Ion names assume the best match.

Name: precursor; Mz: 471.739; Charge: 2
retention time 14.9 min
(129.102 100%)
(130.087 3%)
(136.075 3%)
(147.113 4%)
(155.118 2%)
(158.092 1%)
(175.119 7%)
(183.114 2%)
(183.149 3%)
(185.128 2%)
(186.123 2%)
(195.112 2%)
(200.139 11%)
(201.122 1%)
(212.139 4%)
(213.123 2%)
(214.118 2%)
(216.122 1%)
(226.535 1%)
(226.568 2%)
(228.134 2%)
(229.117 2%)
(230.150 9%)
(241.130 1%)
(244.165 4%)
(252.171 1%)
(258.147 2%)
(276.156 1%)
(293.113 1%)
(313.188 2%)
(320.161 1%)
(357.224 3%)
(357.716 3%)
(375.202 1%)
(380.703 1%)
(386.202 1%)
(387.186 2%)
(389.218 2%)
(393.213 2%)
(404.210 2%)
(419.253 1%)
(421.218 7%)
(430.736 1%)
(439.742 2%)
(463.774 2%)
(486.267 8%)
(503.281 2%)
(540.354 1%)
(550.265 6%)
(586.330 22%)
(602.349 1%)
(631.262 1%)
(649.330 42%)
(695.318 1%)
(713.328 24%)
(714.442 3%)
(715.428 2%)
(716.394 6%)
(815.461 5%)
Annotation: 175.119 (y1); 421.218 (y3); 550.265 (y4); 713.328 (y5); 230.150 (b2); 393.213 (b3); 158.092 (y1-NH3); 357.224 (y3-CH4SO); 486.267 (y4-CH4SO); 649.330 (y5-CH4SO); 695.318 (y5-H2O); 212.139 (b2-H2O); 213.123 (b2-NH3); 375.202 (b3-H2O); 439.742 (prec-CH4SO^2); 136.075 (imm(Y))
Proposed sequence: TKYEVM(+15.99)R
Confidence: 99%
Calculated monoisotopic mass: 941.4641 Da | From protein: Dipeptide epimerase (Ferpe_2005, H9UEW0) | Residues: 246-252 | Species: Fervidobacterium pennivorans

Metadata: Sample species: Fervidobacterium pennivorans DSM 9078. The sample: strain: DSM 9078; genome: CP003260. Enzyme used for proteolysis: trypsin. Instrument: Orbitrap Exploris 480.